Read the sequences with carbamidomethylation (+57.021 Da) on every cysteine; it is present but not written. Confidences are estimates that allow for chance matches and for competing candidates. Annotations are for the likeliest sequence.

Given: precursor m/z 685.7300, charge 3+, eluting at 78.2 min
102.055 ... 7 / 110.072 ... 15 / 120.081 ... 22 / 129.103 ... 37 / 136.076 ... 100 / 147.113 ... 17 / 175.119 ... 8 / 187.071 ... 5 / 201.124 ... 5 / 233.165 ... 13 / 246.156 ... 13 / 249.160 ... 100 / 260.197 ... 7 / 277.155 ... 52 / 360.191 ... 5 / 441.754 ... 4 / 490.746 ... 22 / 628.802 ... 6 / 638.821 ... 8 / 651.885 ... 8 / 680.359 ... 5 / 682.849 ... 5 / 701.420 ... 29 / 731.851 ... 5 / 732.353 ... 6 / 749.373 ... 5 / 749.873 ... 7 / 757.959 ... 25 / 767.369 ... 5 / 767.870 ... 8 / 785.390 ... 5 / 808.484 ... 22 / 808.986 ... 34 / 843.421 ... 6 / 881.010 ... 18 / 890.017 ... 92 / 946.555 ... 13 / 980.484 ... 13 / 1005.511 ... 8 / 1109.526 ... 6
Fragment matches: y1 +K (147.113); y2 +L (260.197); y11^2 (651.885); y12^2 +V (701.420); y13^2 +L (757.959); y14^2 +T (808.484); y15^2 +Y (890.017); y16^2 +L (946.555); b2 +YL (277.155); y1-H2O (129.103); y15-H2O^2 (881.010); a2 (249.160); immonium E (102.055); immonium Y (136.076); y14^2+i (808.986)
Ranking:
1) YLYTLVITDKEKAEKLK (0.99)
PTMs: none
Elemental formula: C96H159N21O28
Calculated monoisotopic mass: 2054.1663 Da
Share of listed intensity explained: 73%
Source protein: Large ribosomal subunit protein eL38 (RPL38, P63173)
Protein positions: 41-57
Protein's organism: Homo sapiens
Neutral mass: 2054.168 Da
Residues the ladder does not order: I7-K15

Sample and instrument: The sample was prepared from Homo sapiens. Recorded for this sample: strain: K562; material: cytoplasmic fraction; extract: total protein; method: nanoLC-MS/MS Q Exactive Plus, data-dependent. Protease for the digest: trypsin. Note that fragmentation was by HCD.